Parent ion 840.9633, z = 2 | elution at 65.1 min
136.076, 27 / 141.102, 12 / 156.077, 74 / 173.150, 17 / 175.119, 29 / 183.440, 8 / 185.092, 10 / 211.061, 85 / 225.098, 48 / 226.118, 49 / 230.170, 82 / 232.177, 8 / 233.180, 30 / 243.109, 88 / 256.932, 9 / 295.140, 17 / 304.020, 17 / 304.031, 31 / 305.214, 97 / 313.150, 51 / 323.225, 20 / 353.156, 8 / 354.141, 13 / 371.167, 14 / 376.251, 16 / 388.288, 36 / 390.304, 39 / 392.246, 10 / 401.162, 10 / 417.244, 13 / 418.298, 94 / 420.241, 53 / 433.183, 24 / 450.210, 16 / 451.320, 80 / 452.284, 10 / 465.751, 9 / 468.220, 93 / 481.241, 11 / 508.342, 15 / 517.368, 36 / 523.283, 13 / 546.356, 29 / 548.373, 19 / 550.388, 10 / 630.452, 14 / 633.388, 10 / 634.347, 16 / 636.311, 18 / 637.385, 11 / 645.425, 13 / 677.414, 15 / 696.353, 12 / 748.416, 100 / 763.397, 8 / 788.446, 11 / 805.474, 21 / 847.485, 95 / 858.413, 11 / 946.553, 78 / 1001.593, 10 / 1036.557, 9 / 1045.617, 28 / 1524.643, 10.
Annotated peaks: 156.077 [y1]; 225.098 [y2-H2O]; 226.118 [internal-PQ]; 243.109 [y2]; 295.140 [internal-PQS-H2O]; 305.214 [tag ion]; 313.150 [internal-PQS]; 353.156 [y3-H2O]; 354.141 [y3-NH3]; 371.167 [y3]; 390.304 [a1]; 418.298 [b1]; 450.210 [y4-H2O]; 468.220 [y4]; 481.241 [internal-PAPQS]; 546.356 [b2]; 633.388 [b3]; 636.311 [y6]; 748.416 [b4]; 847.485 [b5]; 946.553 [b6]; 1045.617 [b7]
Suggested sequence: [TMTpro]-LQSDVVVPAPQSH
Certainty: very strong, 99%
Competing matches: none in contention
Theoretical neutral mass: 1679.9167 Da
Mass error: -2.8 ppm
Bonds covered: 11 of 12
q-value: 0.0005
Peptide ends: one end was not made by the enzyme
Order taken from the database: P8-A9

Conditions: The sample under study is from Rattus norvegicus. Sample details: strain: Wistar (RjHan:WI), male; material: liver; fraction: 1. Proteins were subjected to digestion with trypsin. Setup: Q Exactive HF, HCD.